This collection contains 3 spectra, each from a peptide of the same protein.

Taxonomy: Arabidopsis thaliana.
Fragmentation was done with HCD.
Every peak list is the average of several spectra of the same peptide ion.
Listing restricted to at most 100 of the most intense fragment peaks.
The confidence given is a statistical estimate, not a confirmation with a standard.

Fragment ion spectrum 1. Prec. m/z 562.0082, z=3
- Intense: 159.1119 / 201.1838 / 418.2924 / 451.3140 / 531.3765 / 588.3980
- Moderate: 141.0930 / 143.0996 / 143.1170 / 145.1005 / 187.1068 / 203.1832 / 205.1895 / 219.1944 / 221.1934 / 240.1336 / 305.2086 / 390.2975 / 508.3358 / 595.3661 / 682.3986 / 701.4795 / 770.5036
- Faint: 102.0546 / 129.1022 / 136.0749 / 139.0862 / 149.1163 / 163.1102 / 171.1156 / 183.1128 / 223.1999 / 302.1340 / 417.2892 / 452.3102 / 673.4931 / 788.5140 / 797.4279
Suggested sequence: [iTRAQ8plex]-IIGISVDSSGK[iTRAQ8plex]
Posterior probability: 99%
Close rivals: none
Assignments: internal SV-CO at 159.1119 | internal SV at 187.1068 | internal SVD at 302.1340 | tag ion at 305.2086 | a1+ at 390.2975 | b1+ at 418.2924 | y1+ at 451.3140 | y1+ iso1 at 452.3102 | y2+ at 508.3358 | b2+ at 531.3765 | b3+ at 588.3980 | y3+ at 595.3661 | a4+ at 673.4931 | y4+ at 682.3986 | b4+ at 701.4795 | b5-H2O+ at 770.5036 | b5+ at 788.5140 | y5+ at 797.4279

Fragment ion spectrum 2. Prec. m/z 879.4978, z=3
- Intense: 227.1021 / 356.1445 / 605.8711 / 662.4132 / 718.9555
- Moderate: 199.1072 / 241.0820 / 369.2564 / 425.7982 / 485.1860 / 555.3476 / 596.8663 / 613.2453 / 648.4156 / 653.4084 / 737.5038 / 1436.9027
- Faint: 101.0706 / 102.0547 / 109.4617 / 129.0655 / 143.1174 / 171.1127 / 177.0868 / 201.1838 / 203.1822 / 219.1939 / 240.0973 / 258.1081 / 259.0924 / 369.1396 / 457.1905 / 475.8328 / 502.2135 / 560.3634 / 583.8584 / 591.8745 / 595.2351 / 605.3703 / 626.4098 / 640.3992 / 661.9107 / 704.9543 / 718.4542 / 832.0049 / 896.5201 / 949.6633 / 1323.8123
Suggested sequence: [iTRAQ8plex]-K[iTRAQ8plex]LVC[Carbamidomethyl]TLLPEEEQVAAAVSA
Posterior probability: 99%
Close rivals: none
Assignments: Q immonium at 101.0706 | E immonium at 102.0547 | internal VA-CO at 143.1174 | internal VA at 171.1127 | y2+ at 177.0868 | internal PE-CO at 199.1072 | internal PE at 227.1021 | internal EQ-H2O at 240.0973 | internal EE-H2O at 241.0820 | internal EQ at 258.1081 | internal EE at 259.0924 | internal PEE at 356.1445 | b1++ at 369.2564 | b2++ at 425.7982 | internal PEEE at 485.1860 | b4++ at 555.3476 | b5-H2O++ at 596.8663 | b5++ at 605.8711 | internal PEEEQ at 613.2453 | b6-H2O++ at 653.4084 | b6++ at 662.4132 | b7++ at 718.9555 | b1+ at 737.5038 | b9++ at 832.0049 | b10++ at 896.5201 | b3+ at 949.6633 | b6+ at 1323.8123 | b7+ at 1436.9027

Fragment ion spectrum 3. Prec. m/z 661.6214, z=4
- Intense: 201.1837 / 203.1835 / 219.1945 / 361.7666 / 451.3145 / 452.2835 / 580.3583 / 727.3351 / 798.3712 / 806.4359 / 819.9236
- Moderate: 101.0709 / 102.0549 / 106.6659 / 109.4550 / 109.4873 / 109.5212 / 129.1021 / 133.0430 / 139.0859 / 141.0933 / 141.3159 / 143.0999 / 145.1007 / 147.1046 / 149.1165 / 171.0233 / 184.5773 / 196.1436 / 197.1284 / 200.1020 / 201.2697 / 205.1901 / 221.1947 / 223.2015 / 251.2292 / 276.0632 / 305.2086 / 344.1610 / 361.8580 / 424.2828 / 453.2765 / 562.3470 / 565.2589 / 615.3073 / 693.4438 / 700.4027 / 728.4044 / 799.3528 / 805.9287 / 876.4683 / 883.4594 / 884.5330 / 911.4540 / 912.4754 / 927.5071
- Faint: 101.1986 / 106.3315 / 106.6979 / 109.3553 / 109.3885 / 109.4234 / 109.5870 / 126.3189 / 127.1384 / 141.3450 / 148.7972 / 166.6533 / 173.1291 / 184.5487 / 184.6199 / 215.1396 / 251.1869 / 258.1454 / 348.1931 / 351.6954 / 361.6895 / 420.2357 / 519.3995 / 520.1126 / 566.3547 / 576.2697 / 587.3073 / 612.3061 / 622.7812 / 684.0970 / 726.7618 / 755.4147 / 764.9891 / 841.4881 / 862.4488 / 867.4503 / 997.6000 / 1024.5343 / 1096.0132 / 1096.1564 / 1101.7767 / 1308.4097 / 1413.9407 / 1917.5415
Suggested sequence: [iTRAQ8plex]-FC[Carbamidomethyl]DALISIREEIAQIEK[iTRAQ8plex]
Posterior probability: 99%
Close rivals: none
Assignments: Q immonium at 101.0709 | E immonium at 102.0549 | C(cam) immonium at 133.0430 | tag ion at 305.2086 | a1+ at 424.2828 | y1+ at 451.3145 | b1+ at 452.2835 | y2-H2O+ at 562.3470 | y2+ at 580.3583 | b2+ at 612.3061 | y3+ at 693.4438 | b3+ at 727.3351 | b10++ at 755.4147 | b4+ at 798.3712 | b11++ at 819.9236 | b12-H2O++ at 867.4503 | b12++ at 876.4683 | a5+ at 883.4594 | b5+ at 911.4540 | b6+ at 1024.5343

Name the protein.
Glycine dehydrogenase (decarboxylating) 1, mitochondrial (GLDP1, Q94B78).

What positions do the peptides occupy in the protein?
IIGISVDSSGK (368-378), FCDALISIREEIAQIEK (942-958), KLVCTLLPEEEQVAAAVSA (1019-1037).

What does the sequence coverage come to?
The protein has 1037 residues and they cover 47 of them (5%).